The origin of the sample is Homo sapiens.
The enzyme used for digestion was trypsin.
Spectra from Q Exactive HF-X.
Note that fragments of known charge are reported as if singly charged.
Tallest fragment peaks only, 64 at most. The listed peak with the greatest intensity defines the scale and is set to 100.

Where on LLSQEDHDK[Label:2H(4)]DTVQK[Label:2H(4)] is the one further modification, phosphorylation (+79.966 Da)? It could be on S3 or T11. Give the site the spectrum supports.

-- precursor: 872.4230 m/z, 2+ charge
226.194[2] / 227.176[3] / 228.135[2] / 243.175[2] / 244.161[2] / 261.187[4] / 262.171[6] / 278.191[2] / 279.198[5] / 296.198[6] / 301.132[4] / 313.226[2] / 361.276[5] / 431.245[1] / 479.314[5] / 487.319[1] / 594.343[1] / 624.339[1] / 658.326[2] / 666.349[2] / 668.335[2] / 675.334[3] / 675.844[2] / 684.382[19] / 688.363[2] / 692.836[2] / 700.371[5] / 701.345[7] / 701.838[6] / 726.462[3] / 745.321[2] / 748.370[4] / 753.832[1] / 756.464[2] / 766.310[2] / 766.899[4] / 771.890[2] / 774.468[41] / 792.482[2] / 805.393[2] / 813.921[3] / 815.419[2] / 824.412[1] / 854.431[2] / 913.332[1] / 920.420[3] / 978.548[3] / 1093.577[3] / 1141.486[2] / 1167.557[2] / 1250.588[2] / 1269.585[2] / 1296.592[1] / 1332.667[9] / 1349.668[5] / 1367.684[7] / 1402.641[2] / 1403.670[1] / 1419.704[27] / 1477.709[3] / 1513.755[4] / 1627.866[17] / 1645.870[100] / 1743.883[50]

The peptide is LLS[Phospho]QEDHDK[Label:2H(4)]DTVQK[Label:2H(4)], with the modification on S3. It is S3, and not T11, that fits y4 at 479.314, y8 at 978.548 and y9 at 1093.577.

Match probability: 99%
Peaks accounted for: [(279.198, "y2"), (479.314, "y4"), (594.343, "y5"), (726.462, "y6"), (978.548, "y8"), (1093.577, "y9"), (675.844, "y11++"), (227.176, "b2"), (766.310, "b6"), (261.187, "y2-H2O"), (262.171, "y2-NH3"), (1332.667, "y11-H2O"), (1419.704, "y12-H3PO4"), (766.899, "y13-H3PO4++"), (296.198, "b3-H3PO4"), (668.335, "b6-H3PO4"), (805.393, "b7-H3PO4"), (920.420, "b8-H3PO4"), (1167.557, "b10-H3PO4"), (1367.684, "b12-H3PO4"), (748.370, "b13-H3PO4++")]